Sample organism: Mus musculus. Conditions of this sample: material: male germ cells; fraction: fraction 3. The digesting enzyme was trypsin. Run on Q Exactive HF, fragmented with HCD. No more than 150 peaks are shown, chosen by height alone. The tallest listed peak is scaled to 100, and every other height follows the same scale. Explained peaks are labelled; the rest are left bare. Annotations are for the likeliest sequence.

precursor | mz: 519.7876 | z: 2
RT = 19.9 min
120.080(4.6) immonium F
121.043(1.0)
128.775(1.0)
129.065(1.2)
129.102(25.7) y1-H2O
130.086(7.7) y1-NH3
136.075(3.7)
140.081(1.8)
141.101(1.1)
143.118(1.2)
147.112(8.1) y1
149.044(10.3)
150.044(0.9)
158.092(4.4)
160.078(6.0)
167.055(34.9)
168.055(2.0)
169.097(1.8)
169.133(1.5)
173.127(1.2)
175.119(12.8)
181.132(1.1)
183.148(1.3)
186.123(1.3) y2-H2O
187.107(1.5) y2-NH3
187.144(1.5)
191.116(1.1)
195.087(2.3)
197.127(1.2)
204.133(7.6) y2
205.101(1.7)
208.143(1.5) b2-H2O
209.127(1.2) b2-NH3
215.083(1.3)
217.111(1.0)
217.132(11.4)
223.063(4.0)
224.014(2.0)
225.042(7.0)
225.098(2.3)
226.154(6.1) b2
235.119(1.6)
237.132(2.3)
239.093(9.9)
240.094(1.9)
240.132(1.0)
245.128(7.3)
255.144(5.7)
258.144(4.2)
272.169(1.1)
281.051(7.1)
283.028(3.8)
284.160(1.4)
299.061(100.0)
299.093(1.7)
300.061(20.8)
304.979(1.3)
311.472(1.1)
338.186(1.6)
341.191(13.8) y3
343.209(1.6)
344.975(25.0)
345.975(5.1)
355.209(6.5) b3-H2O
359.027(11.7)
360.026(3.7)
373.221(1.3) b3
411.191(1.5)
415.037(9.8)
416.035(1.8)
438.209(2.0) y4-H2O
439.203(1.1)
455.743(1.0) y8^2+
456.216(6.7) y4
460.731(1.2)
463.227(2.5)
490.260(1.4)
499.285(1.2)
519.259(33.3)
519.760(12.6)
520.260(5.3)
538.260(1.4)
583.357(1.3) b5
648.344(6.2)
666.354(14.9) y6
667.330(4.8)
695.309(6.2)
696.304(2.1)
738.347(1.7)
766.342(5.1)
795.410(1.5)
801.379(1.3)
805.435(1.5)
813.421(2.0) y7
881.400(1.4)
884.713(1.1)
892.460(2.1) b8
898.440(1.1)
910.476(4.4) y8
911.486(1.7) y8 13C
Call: KPFPIN[Deamidated]HGK, 0.99
Chemical formula: C49H75N13O12; Share of listed intensity explained: 21%; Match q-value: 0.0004; Precursor neutral mass: 1037.561 Da; Order taken from the database: P4-I5